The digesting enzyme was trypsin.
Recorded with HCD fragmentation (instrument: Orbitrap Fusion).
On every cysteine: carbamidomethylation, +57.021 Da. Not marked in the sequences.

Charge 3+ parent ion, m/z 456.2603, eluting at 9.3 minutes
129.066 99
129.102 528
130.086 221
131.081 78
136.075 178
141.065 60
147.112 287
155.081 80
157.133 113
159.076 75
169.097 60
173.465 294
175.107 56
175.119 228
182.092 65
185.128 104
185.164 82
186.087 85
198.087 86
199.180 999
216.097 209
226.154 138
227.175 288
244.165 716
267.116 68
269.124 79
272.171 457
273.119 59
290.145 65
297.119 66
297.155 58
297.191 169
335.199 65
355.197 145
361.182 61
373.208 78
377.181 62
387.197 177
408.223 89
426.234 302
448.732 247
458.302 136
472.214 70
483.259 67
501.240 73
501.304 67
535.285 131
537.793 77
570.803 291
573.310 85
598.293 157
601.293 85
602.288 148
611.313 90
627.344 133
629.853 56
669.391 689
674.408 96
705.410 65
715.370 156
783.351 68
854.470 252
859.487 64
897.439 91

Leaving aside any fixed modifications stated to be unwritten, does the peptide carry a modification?
No, none.

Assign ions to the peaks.
- 147.11: y1
- 244.17: y2
- 373.21: y3
- 501.30: y4
- 669.39: y6
- 335.20: y6++
- 854.47: y8
- 535.29: y10++
- 570.80: y11++
- 627.34: y12++
- 227.18: b2
- 129.10: y1-H2O
- 130.09: y1-NH3
- 226.15: y2-H2O
- 355.20: y3-H2O
- 483.26: y9-NH3++
- 199.18: a2
- 131.08: int(AS-CO)
- 141.07: int(AS-H2O)
- 157.13: int(LA-CO)
- 159.08: int(AS)
- 169.10: int(PA)
- 185.13: int(LA)
- 186.09: int(QG)
- 198.09: int(SQ-H2O)
- 216.10: int(SQ)
- 273.12: int(SQG)
- 297.16: int(QPA)
- 297.19: int(PAK)
- 426.23: int(PAKE)

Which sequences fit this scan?
ILASQGQPAKEPK (prob. 0.99)

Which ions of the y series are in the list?
y1, y2, y3, y4, y6, y8, y10, y11 and y12.

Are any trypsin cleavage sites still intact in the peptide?
Cleavage did not occur after K10; the total is 1.

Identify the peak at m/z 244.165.
The peak at m/z 244.165 comes from y2, that is, the last 2 residues (PK), charge 1+.